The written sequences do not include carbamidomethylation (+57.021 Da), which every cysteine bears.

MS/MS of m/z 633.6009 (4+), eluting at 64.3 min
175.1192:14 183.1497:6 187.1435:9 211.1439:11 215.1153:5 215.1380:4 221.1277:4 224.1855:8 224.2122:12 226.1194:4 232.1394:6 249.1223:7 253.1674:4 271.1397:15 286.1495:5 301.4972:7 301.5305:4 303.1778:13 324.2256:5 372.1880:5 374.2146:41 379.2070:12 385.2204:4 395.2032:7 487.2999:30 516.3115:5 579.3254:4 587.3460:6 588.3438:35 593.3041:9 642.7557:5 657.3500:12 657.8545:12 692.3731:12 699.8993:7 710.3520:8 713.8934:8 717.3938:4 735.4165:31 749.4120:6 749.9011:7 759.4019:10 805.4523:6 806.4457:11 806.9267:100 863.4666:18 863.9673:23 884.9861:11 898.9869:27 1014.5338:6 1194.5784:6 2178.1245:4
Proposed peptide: LRDFVAARPETGLADLAFTLAAGR
Match confidence: high, 99%
Molecular formula: C113H183N33O33
Monoisotopic mass: 2530.3656 Da
Matched intensity: 69%
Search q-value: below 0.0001
Precursor neutral mass: 2530.374 Da
Order not fixed by the main ion series: L1-D3, F4-G12
Identified fragments:
y1 +R	175.12
y2 +G	232.14
y3 +A	303.18
y4 +A	374.21
y5 +L	487.30
y6 +T	588.34
y7 +F	735.42
y8 +A	806.45
b3 +LRD	385.22
b12(2+)	657.35
b13(2+) +L	713.89
b14(2+) +A	749.41
b15(2+) +D	806.93
b16(2+) +L	863.47
b17(2+) +A	898.99
y2-NH3	215.12
y3-NH3	286.15
b2-NH3	253.17
b19-NH3(2+)	1014.53
internal TL-CO	187.14
internal TL	215.14
internal FT-CO	221.13
internal FT	249.12
b12(2+)+i	657.85
b16(2+)+i	863.97

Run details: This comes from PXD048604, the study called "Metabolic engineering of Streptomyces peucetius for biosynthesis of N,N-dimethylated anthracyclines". The sample originates from Streptomyces peucetius subsp. caesius. The peptides result from digestion with trypsin. Note that the data were acquired on Q Exactive HF with HCD fragmentation.